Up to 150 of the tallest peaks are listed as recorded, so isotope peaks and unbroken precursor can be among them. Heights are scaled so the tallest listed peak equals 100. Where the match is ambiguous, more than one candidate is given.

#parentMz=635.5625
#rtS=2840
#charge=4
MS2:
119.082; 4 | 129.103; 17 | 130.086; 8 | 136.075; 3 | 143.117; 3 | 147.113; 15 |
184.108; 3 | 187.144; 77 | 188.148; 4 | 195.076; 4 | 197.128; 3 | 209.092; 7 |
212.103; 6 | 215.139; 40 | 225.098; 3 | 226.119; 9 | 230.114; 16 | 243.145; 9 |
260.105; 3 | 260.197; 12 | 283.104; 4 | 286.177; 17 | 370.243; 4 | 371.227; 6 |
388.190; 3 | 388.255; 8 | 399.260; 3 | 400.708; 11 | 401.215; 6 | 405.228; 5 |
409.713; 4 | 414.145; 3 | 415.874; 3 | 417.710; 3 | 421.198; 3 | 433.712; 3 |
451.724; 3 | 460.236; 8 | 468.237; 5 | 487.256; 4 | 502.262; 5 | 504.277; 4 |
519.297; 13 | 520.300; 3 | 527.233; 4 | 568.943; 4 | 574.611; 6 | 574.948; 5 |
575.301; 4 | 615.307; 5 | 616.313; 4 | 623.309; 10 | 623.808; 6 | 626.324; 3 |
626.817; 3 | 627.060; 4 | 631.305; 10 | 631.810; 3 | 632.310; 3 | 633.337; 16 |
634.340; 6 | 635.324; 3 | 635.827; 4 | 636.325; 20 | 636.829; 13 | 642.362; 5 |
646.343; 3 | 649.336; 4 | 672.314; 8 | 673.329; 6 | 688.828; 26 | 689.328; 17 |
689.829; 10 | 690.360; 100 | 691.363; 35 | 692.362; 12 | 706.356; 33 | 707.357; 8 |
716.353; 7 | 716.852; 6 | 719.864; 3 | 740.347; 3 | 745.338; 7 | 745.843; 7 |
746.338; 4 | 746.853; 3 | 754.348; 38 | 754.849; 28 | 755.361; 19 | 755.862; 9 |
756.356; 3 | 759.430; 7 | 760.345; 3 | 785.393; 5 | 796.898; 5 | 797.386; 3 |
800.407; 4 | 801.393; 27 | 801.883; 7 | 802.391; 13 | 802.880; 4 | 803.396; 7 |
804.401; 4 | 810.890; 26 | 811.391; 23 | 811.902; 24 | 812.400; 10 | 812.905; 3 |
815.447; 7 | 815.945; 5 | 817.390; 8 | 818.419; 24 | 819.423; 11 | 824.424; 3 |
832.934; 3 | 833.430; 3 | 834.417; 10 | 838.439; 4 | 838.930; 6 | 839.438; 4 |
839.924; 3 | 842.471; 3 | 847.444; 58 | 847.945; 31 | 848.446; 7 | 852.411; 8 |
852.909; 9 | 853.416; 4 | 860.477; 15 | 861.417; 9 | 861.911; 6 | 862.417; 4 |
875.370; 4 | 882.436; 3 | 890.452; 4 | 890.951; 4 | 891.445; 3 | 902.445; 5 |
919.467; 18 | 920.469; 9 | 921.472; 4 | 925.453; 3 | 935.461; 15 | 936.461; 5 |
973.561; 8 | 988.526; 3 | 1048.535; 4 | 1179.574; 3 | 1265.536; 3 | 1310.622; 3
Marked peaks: 147.113 -> y1 +K | 260.197 -> y2 +L | 388.255 -> y3 +Q | 519.297 -> y4 +M | 633.337 -> y5 +N | 690.360 -> y6 +G | 818.419 -> y7 +Q | 409.713 -> y7²⁺ | 919.467 -> y8 +T | 460.236 -> y8²⁺ | 832.934 -> y14²⁺ | 890.452 -> y15²⁺ +D | 243.145 -> b2 +NK | 401.215 -> b4 +SA | 502.262 -> b5 +T | 631.305 -> b6 +E | 760.345 -> b7 +E | 875.370 -> b8 +D | 623.309 -> b11²⁺ +TIR | 415.874 -> b11³⁺ | 688.828 -> b12²⁺ +M | 754.348 -> b13²⁺ +M | 810.890 -> b14²⁺ +I | 861.417 -> b15²⁺ +T | 574.611 -> b15³⁺ | 129.103 -> y1-H2O | 130.086 -> y1-NH3 | 370.243 -> y3-H2O | 371.227 -> y3-NH3 | 673.329 -> y6-NH3 | 801.393 -> y7-NH3 | 902.445 -> y8-NH3 | 451.724 -> y8-NH3²⁺ | 824.424 -> y14-NH3²⁺ | 226.119 -> b2-NH3 | 745.338 -> b13-H2O²⁺ | 801.883 -> b14-H2O²⁺ | 852.411 -> b15-H2O²⁺ | 187.144 -> internal-TI-CO | 197.128 -> internal-TI-H2O | 212.103 -> internal-TQ-H2O | 215.139 -> internal-TI | 230.114 -> internal-TQ | 260.105 -> internal-MQ | 188.148 -> internal-TI-CO M+1 | 520.300 -> y4 M+1 | 574.948 -> b15³⁺ M+1 | 623.808 -> b11²⁺ M+1 | 632.310 -> b6 M+1 | 634.340 -> y5 M+1 | 689.328 -> b12²⁺ M+1 | 689.829 -> b12²⁺ M+2 | 691.363 -> y6 M+1 | 692.362 -> y6 M+2 | 745.843 -> b13-H2O²⁺ M+1 | 754.849 -> b13²⁺ M+1 | 802.391 -> y7-NH3 M+1 | 803.396 -> y7-NH3 M+2 | 804.401 -> y7-NH3 M+3 | 811.391 -> b14²⁺ M+1 | 819.423 -> y7 M+1 | 833.430 -> y14²⁺ M+1 | 852.909 -> b15-H2O²⁺ M+1 | 853.416 -> b15-H2O²⁺ M+2 | 890.951 -> y15²⁺ M+1 | 920.469 -> y8 M+1 | 921.472 -> y8 M+2
Leading candidate: NKSATEEDTIRMMITQGNMQLK (99%)
Calculated mass: 2538.2240 Da | Share of listed intensity explained: 60% | Bond coverage: 17 of 21 | Protein: LYR motif-containing protein 2 (LYRM2, Q9NU23) | Taxon: Homo sapiens | Neutral mass: 2538.221 Da | Order not shown by the fragments: N1-K2, S3-A4, T9-R11

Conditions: Sample: Homo sapiens. The enzyme used for digestion was trypsin. Fragment ions were generated by HCD.